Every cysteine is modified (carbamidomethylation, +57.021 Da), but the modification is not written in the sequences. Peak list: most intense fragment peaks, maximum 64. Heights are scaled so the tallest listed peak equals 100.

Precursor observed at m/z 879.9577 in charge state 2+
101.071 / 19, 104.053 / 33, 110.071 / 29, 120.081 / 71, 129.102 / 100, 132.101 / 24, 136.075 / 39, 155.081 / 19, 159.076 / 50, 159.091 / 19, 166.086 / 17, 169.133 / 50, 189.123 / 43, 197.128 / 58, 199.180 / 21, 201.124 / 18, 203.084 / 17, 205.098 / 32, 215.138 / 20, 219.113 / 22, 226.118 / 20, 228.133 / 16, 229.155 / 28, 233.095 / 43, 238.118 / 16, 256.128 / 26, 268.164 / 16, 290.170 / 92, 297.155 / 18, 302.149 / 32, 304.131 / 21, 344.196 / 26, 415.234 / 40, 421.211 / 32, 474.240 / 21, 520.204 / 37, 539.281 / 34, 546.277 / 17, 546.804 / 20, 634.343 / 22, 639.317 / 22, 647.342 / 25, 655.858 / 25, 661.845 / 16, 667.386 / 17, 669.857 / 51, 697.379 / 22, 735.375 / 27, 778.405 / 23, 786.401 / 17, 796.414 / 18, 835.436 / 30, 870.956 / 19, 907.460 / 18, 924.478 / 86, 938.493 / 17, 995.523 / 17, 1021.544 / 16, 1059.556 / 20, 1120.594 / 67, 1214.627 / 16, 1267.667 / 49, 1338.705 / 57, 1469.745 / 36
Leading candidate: (pyro)-QIKGEKEQPVFAMTGL - 99%
Monoisotopic mass: 1757.9022 Da
Precursor error: -0.8 ppm
Explained intensity: 62%
Bonds covered: 9 of 15
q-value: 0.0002
Protein: Acylglycerol kinase, mitochondrial (AGK, Q53H12)
Peaks accounted for:
101.071 / 19 (imm Q), 104.053 / 33 (imm M), 110.071 / 29 (unassigned), 120.081 / 71 (imm F), 129.102 / 100 (unassigned), 132.101 / 24 (y1), 136.075 / 39 (unassigned), 155.081 / 19 (unassigned), 159.076 / 50 (int TG), 159.091 / 19 (unassigned), 166.086 / 17 (unassigned), 169.133 / 50 (unassigned), 189.123 / 43 (y2), 197.128 / 58 (a2), 199.180 / 21 (unassigned), 201.124 / 18 (unassigned), 203.084 / 17 (int AM), 205.098 / 32 (int MT-CO), 215.138 / 20 (unassigned), 219.113 / 22 (int FA), 226.118 / 20 (int QP), 228.133 / 16 (unassigned), 229.155 / 28 (unassigned), 233.095 / 43 (int MT), 238.118 / 16 (unassigned), 256.128 / 26 (unassigned), 268.164 / 16 (unassigned), 290.170 / 92 (y3), 297.155 / 18 (unassigned), 302.149 / 32 (unassigned), 304.131 / 21 (int AMT), 344.196 / 26 (int PVF), 415.234 / 40 (int PVFA), 421.211 / 32 (y4), 474.240 / 21 (y5-H2O), 520.204 / 37 (unassigned), 539.281 / 34 (b5), 546.277 / 17 (int PVFAM), 546.804 / 20 (unassigned), 634.343 / 22 (b11(2+)), 639.317 / 22 (y6), 647.342 / 25 (unassigned), 655.858 / 25 (unassigned), 661.845 / 16 (unassigned), 667.386 / 17 (unassigned), 669.857 / 51 (b12(2+)), 697.379 / 22 (unassigned), 735.375 / 27 (b13(2+)), 778.405 / 23 (b7-H2O), 786.401 / 17 (unassigned), 796.414 / 18 (b7), 835.436 / 30 (y8), 870.956 / 19 (precursor-H2O(2+)), 907.460 / 18 (b8-NH3), 924.478 / 86 (b8), 938.493 / 17 (unassigned), 995.523 / 17 (unassigned), 1021.544 / 16 (unassigned), 1059.556 / 20 (unassigned), 1120.594 / 67 (b10), 1214.627 / 16 (unassigned), 1267.667 / 49 (b11), 1338.705 / 57 (b12), 1469.745 / 36 (b13)

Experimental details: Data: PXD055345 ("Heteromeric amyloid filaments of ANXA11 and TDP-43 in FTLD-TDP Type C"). Organism(s): Homo sapiens. Experimental condition: material: prefrontal cortex, sarkosyl-insoluble filament extract; clinical group: FTLD-TDP type C; extract: sarkosyl-insoluble, chymotrypsin digest; fraction: 4. The digesting enzyme was chymotrypsin. Spectra were recorded on Q Exactive Plus using HCD fragmentation.